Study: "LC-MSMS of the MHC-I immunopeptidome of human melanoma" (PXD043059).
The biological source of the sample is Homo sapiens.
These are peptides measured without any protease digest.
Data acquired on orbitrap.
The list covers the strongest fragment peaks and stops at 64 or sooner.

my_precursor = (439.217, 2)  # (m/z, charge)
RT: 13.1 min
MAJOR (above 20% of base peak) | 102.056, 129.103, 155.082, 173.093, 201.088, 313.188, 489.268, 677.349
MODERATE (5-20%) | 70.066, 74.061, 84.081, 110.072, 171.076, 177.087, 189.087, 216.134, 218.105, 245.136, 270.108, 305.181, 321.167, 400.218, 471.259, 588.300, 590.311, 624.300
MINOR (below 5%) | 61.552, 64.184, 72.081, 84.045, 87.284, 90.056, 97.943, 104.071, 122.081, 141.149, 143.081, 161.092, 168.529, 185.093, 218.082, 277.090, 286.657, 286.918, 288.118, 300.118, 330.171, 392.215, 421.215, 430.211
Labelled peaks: y1 = 90.056; y2 = 177.087; y3 = 305.181; y4 = 392.215; y5 = 489.268; y5 2+ = 245.136; y6 = 590.311; y7 = 677.349; b2 = 201.088; b3 = 288.118; y5-H2O = 471.259; y6-H2O 2+ = 286.657; y7-H2O 2+ = 330.171; b3-H2O = 270.108; a2 = 173.093; parent-H2O 2+ = 430.211; int ST-CO = 161.092; int ST-H2O = 171.076; int PS = 185.093; int ST = 189.087; int SK = 216.134; int PSK = 313.188; int PSKS = 400.218; imm. P = 70.066; imm. T = 74.061; imm. E-H2O = 84.045; imm. K-NH3 = 84.081; imm. E = 102.056
Leading candidate: AESTPSKSA
Confidence: 99%
Molecular formula: C35H60N10O16
Calculated monoisotopic mass: 876.4189 Da
Share of listed intensity explained: 81%
Bonds covered: 7 of 8
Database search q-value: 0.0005
Precursor neutral mass: 876.419 Da
Order not fixed by the main ion series: A1-E2